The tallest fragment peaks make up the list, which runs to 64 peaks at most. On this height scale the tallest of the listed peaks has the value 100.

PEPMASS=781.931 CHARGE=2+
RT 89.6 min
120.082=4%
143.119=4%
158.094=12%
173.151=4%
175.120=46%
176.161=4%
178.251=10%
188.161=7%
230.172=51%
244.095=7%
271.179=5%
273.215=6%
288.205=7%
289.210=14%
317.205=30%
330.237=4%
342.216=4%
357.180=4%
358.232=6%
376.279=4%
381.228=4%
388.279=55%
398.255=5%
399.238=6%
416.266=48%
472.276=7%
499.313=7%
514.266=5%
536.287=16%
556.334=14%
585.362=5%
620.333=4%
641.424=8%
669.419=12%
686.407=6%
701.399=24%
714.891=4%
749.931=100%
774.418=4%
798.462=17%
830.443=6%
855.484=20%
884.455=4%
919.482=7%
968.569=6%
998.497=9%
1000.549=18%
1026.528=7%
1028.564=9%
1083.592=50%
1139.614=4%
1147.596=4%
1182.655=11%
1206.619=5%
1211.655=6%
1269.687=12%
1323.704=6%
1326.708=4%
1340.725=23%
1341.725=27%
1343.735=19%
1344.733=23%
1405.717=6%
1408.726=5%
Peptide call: [TMT6plex]-SVM[Oxidation]GLEGLDQLR
ID confidence: 99%
Calculated mass: 1561.8337 Da
Protein match: inorganic diphosphatase (Dhaf_1515, B8FP42)
Organism: Desulfitobacterium hafniense
Cleavage: one end was not made by the enzyme
Annotation:
158.094: y(1)-NH3
175.120: y(1)
230.172: cleaved tag
271.179: y(2)-NH3
288.205: y(2)
289.210: a(1)
317.205: b(1)
357.180: internal LDQ
388.279: a(2)
398.255: y(3)-H2O
399.238: y(3)-NH3
499.313: b(3)-CH4SO
514.266: y(4)-NH3
556.334: b(4)-CH4SO
620.333: b(4)
669.419: b(5)-CH4SO
701.399: y(6)
749.931: p-CH4SO++
798.462: b(6)-CH4SO
830.443: y(7)
855.484: b(7)-CH4SO
919.482: b(7)
968.569: b(8)-CH4SO
1000.549: y(9)
1083.592: y(10)-CH4SO
1147.596: b(9)
1182.655: y(11)-CH4SO
1211.655: b(10)-CH4SO

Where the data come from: Organism(s): Desulfitobacterium hafniense DCB-2. Digestion protease: trypsin. Spectra were recorded on Orbitrap Fusion Lumos using HCD fragmentation.